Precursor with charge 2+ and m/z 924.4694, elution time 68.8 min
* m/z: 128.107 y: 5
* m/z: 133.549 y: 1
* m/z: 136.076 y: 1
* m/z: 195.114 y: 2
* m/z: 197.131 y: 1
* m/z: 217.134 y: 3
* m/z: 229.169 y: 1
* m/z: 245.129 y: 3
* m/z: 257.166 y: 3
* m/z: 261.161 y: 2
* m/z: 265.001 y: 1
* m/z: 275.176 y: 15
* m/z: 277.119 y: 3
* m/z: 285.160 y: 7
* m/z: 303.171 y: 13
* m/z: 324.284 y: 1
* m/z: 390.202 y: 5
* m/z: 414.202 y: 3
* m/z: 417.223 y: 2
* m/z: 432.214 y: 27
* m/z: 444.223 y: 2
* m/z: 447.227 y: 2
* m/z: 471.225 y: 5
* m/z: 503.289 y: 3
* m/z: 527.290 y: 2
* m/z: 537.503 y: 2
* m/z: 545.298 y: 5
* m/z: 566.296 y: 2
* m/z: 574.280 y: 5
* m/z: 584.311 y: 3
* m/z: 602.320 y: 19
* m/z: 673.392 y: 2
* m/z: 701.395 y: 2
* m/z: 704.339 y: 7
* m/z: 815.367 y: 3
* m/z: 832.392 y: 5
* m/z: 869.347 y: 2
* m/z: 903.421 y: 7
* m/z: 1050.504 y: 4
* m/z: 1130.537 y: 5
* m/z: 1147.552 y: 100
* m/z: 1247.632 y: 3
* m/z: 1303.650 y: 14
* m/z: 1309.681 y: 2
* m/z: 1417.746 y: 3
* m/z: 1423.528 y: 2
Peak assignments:
* 128.107 = a1
* 197.131 = internal-VP
* 217.134 = internal-PF-CO
* 245.129 = internal-PF
* 275.176 = a2
* 277.119 = internal-FE
* 285.160 = b2-H2O
* 303.171 = b2
* 390.202 = internal-FEL
* 414.202 = b3-H2O
* 417.223 = y3
* 432.214 = b3
* 444.223 = internal-PFAQ
* 447.227 = internal-FELG
* 527.290 = b4-H2O
* 545.298 = b4
* 574.280 = y10^2+
* 584.311 = b5-H2O
* 602.320 = b5
* 673.392 = a6
* 701.395 = b6
* 704.339 = y6
* 815.367 = y7-NH3
* 832.392 = y7
* 903.421 = y8
* 1050.504 = y9
* 1130.537 = y10-NH3
* 1147.552 = y10
* 1303.650 = y12
Putative peptide: [Acetyl]-LFELGVPFAQGTENQR (prob. 80%)
Precursor neutral mass: 1846.924 Da

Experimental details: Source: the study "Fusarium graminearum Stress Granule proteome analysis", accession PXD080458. Taxonomy: Fusarium graminearum. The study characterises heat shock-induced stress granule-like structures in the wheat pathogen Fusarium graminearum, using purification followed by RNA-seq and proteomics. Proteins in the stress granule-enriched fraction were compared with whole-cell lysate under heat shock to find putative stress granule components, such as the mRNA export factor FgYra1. Proteins were subjected to digestion with trypsin. The instrument in this experiment was Q Exactive.